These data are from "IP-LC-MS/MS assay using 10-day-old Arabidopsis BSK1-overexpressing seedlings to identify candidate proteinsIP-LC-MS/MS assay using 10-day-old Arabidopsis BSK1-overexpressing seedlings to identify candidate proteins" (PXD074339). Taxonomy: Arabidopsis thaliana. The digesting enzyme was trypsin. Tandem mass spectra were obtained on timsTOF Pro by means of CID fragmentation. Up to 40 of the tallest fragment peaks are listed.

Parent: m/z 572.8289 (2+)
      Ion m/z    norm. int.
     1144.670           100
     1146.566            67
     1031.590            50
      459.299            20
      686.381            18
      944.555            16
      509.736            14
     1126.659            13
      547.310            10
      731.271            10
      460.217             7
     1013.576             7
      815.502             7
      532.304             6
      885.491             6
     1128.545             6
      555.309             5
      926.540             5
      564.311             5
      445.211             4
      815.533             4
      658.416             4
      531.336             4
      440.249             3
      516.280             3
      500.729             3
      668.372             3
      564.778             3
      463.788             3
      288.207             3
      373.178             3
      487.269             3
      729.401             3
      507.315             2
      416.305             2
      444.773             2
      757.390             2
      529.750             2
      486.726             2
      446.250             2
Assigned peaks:
int EDK: 373.178
y4: 459.299
b6-H2O: 668.372
b6: 686.381
y7: 815.502
y8-H2O: 926.540
y8: 944.555
y9-H2O: 1013.576
y9: 1031.590
p: 1144.670
Putative IDs:
  LSEDKIPSKK [0.90]
Modifications: none
Theoretical neutral mass: 1143.6499 Da
Bonds covered: 4 of 9
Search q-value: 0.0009
Neutral mass: 1143.643 Da